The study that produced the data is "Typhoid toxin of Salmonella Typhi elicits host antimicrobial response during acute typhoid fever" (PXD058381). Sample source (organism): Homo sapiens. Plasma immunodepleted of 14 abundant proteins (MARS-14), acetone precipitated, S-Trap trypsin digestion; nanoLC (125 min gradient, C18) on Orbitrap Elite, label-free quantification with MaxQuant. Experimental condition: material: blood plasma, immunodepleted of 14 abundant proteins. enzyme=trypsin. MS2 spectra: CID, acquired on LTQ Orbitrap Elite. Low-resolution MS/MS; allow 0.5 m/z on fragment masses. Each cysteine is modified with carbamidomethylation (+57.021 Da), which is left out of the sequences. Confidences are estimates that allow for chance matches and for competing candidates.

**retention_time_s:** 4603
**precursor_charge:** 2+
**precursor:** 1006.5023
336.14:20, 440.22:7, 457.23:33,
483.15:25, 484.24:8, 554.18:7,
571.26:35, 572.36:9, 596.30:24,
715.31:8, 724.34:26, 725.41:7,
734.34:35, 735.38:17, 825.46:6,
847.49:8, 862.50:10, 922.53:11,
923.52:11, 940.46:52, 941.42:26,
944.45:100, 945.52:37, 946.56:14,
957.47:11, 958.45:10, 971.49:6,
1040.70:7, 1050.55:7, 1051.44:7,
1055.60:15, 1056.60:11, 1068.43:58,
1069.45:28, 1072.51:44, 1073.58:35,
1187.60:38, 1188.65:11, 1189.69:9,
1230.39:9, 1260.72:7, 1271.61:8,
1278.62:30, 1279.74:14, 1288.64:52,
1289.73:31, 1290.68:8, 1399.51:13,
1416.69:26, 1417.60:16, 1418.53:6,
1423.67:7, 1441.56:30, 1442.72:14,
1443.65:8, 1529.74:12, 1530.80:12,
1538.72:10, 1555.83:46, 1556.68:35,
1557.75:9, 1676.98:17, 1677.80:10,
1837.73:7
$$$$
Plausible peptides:
  [Formyl]-GHLFLQTDQPIYNPGQR, probability 85%
Calculated mass: 2010.9912 Da
Share of listed intensity explained: 87%
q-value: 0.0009
Stretches of unproven order: G1-L3, P14-Q16
Peak identities:
ion	m/z
b(3)	336.14
y(4)-NH3	440.22
y(4)	457.23
b(4)	483.15
b(4) M+1	484.24
y(5)-NH3	554.18
y(5)	571.26
y(5) M+1	572.36
b(5)	596.30
b(6)	724.34
b(6) M+1	725.41
y(6)	734.34
y(6) M+1	735.38
b(7)	825.46
y(7)	847.49
b(8)-H2O	922.53
b(8)	940.46
b(8) M+1	941.42
y(8)	944.45
y(8) M+1	945.52
b(9)-H2O	1050.55
b(9)	1068.43
b(9) M+1	1069.45
y(9)	1072.51
y(9) M+1	1073.58
y(10)	1187.60
y(10) M+1	1188.65
b(11)-H2O	1260.72
y(11)-NH3	1271.61
b(11)	1278.62
b(11) M+1	1279.74
y(11)	1288.64
y(11) M+1	1289.73
y(12)	1416.69
y(12) M+1	1417.60
b(12)-H2O	1423.67
b(12)	1441.56
b(12) M+1	1442.72
y(13)	1529.74
y(13) M+1	1530.80
b(13)-NH3	1538.72
b(13)	1555.83
b(13) M+1	1556.68
y(14)	1676.98
y(14) M+1	1677.80
b(16)	1837.73